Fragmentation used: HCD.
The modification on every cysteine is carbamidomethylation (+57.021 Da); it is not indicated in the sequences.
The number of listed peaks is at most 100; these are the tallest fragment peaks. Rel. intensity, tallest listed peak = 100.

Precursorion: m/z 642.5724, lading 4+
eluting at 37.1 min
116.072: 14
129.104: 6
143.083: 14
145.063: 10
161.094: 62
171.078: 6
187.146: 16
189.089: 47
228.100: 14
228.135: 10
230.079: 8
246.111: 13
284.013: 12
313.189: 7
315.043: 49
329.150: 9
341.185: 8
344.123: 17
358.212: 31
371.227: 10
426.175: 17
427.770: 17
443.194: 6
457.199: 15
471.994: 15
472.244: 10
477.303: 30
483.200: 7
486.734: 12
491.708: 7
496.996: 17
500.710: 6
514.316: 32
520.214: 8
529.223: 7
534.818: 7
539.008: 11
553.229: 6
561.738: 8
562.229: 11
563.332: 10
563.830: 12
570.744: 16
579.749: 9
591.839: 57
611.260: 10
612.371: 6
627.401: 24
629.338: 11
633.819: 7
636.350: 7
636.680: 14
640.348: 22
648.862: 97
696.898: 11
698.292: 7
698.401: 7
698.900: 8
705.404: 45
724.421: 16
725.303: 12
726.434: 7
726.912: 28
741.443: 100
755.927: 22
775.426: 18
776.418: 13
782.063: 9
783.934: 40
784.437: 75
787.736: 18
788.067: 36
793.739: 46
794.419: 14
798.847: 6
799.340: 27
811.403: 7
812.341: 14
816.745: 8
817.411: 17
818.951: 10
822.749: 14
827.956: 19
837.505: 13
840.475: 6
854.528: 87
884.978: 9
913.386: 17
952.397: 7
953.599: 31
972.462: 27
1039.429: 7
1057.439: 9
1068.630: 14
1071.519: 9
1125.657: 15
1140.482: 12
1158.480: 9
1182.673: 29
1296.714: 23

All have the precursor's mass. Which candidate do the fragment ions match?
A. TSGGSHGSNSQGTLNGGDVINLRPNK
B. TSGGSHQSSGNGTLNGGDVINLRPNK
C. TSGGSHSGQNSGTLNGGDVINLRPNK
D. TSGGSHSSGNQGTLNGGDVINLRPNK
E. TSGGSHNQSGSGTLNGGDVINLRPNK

C; TSGGSHSGQNSGTLNGGDVINLRPNK.

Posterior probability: 0.99
Interpreted peaks: 129.10 -> y(1)-H2O+ | 145.06 -> internal SG | 161.09 -> a(2)+ | 171.08 -> b(2)-H2O+ | 189.09 -> b(2)+ | 228.10 -> b(3)-H2O+ | 228.14 -> internal LN | 230.08 -> internal GGD | 246.11 -> b(3)+ | 329.15 -> internal GGDV | 341.19 -> y(3)-NH3+ | 344.12 -> internal NGGD | 358.21 -> y(3)+ | 371.23 -> y(6)++ | 427.77 -> y(7)++ | 457.20 -> b(10)++ | 477.30 -> y(8)++ | 491.71 -> b(11)-H2O++ | 500.71 -> b(11)++ | 514.32 -> y(4)+ | 520.21 -> b(12)-H2O++ | 529.22 -> b(12)++ | 534.82 -> y(9)++ | 563.33 -> y(10)++ | 563.83 -> y(10)++ iso1 | 570.74 -> b(13)-H2O++ | 579.75 -> b(13)++ | 591.84 -> y(11)++ | 627.40 -> y(5)+ | 640.35 -> y(12)-NH3++ | 648.86 -> y(12)++ | 696.90 -> y(13)-NH3++ | 705.40 -> y(13)++ | 724.42 -> y(6)-NH3+ | 741.44 -> y(6)+ | 755.93 -> y(14)++ | 775.43 -> y(15)-H2O++ | 784.44 -> y(15)++ | 793.74 -> y(24)+++ | 798.85 -> b(18)-H2O++ | 799.34 -> b(9)+ | 818.95 -> y(16)-H2O++ | 822.75 -> y(25)+++ | 827.96 -> y(16)++ | 837.51 -> y(7)-NH3+ | 854.53 -> y(7)+ | 884.98 -> y(17)++ | 913.39 -> b(10)+ | 953.60 -> y(8)+ | 1039.43 -> b(12)-H2O+ | 1057.44 -> b(12)+ | 1068.63 -> y(9)+ | 1125.66 -> y(10)+ | 1140.48 -> b(13)-H2O+ | 1158.48 -> b(13)+ | 1182.67 -> y(11)+ | 1296.71 -> y(12)+